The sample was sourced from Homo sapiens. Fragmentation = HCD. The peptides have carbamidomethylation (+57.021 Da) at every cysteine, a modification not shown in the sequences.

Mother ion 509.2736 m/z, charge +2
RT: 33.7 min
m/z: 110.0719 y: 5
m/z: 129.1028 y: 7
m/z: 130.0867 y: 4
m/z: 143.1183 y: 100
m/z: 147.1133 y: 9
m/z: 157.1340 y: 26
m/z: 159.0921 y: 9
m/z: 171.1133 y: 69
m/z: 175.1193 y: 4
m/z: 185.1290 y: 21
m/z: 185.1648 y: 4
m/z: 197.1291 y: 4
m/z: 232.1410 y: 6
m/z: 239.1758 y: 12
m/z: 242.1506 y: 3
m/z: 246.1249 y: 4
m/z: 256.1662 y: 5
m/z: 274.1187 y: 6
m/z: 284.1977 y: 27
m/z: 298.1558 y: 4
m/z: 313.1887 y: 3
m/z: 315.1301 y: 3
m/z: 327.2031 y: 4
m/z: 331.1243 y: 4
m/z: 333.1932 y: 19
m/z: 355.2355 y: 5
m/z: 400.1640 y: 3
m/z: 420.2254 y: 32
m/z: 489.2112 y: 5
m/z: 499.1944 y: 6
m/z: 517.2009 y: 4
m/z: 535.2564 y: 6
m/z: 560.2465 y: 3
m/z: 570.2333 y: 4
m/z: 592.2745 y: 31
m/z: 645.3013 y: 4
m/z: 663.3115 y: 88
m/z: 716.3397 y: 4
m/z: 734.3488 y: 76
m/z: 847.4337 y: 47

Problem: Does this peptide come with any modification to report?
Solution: None to report.

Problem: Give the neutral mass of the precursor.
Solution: Using (m/z − 1.00728) × 2, the mass is 1016.533 Da.

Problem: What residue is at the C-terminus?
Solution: K = lysine.

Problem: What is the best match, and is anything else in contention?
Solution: AVLAAGDSWK - secure, 99%

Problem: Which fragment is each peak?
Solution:
y1	147.1133
y2	333.1932
y3	420.2254
y4	535.2564
y5	592.2745
y6	663.3115
y7	734.3488
y8	847.4337
b2	171.1133
b3	284.1977
b4	355.2355
y1-18	129.1028
y1-17	130.0867
y6-18	645.3013
y7-18	716.3397
a2	143.1183
int. LA-28	157.1340
int. LA	185.1290
int. SW-28	246.1249
int. LAA	256.1662
int. SW	274.1187
int. LAAG	313.1887
int. AAGD	315.1301
int. AGDS	331.1243
immonium W	159.0921

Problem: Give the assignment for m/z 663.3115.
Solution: Identity of m/z 663.3115: y6 - the last 6 residues (AGDSWK), charge 1+.

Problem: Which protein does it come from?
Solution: ADP-ribosylhydrolase ARH1 (ADPRH, P54922), residues 281 to 290.

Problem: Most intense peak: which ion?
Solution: The peak at m/z 143.1183 comes from a2, that is, the first 2 residues (AV), charge 1+, minus CO.

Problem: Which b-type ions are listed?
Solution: b2, b3 and b4.